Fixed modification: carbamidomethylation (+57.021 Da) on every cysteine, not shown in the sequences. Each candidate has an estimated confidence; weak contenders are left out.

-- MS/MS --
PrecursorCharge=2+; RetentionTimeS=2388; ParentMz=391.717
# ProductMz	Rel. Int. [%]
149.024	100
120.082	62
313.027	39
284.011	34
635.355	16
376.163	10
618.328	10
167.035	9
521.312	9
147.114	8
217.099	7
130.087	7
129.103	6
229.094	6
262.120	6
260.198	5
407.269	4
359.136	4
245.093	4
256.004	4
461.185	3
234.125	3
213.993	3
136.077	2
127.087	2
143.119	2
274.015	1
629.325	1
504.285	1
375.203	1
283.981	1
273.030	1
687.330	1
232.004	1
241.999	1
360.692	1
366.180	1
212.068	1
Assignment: FNNFLK (low) / FNNFIK (low)
Leucine and isoleucine cannot be told apart here.
Fragment annotation, assuming the first: 120.082 (immonium F), 635.355 (y5), 376.163 (b3), 618.328 (y5-NH3), 521.312 (y4), 147.114 (y1), 130.087 (y1-NH3), 129.103 (y1-H2O), 262.120 (b2), 260.198 (y2), 407.269 (y3), 359.136 (b3-NH3), 245.093 (b2-NH3), 234.125 (a2), 504.285 (y4-NH3), 375.203 (int(NFL))

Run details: Sample from Homo sapiens. Digest: trypsin. How were the ions fragmented? By HCD.